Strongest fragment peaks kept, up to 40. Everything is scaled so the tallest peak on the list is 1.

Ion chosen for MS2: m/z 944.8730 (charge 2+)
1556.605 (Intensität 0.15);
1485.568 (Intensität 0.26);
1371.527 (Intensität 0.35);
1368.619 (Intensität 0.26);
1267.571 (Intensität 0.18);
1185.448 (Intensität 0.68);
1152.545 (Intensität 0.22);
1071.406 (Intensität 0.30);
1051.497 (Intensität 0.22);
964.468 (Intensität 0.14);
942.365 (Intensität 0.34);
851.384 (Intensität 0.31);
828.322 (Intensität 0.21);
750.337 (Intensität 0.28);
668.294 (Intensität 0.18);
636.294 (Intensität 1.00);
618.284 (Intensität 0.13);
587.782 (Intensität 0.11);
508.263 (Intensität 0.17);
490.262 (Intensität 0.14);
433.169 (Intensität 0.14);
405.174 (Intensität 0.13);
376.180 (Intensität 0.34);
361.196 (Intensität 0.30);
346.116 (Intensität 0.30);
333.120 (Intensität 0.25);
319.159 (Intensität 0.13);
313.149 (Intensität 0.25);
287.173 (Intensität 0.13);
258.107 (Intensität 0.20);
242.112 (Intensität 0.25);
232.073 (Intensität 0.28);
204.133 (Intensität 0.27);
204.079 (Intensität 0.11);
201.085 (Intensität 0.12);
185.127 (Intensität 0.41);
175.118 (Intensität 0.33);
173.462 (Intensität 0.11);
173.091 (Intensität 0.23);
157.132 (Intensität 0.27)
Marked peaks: 175.118 y1, 361.196 y2, 508.263 y3, 668.294 y4, 828.322 y5, 942.365 y6, 1071.406 y7, 1185.448 y8, 1371.527 y9, 1485.568 y10, 1556.605 y11, 173.091 b2, 333.120 b3, 346.116 int C[Carbamidomethyl]AN
Proposed peptide: TAC[Carbamidomethyl]ANWNENC[Carbamidomethyl]C[Carbamidomethyl]FWR
How sure: very high
Molecular formula: C79H109N25O24S3; Calculated mass: 1887.7239 Da; Error: +4.0 ppm; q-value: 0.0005; Measured neutral mass: 1887.731 Da; Peptide ends: one end was not made by the enzyme

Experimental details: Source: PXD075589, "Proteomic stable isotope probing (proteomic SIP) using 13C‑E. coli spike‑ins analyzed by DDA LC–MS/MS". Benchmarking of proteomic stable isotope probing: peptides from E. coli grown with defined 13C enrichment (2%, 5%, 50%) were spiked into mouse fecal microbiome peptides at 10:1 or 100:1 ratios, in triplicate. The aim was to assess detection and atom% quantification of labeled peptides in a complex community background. Sample conditions: organism: mouse gut microbiome with Escherichia coli spike-in; material: feces peptides spiked with E. coli peptides; treatment: 13C-labeled E. coli peptide spike-in; dose: 50 atom% 13C. Proteolytic enzyme: trypsin. How were the spectra acquired? On Orbitrap Fusion, using HCD.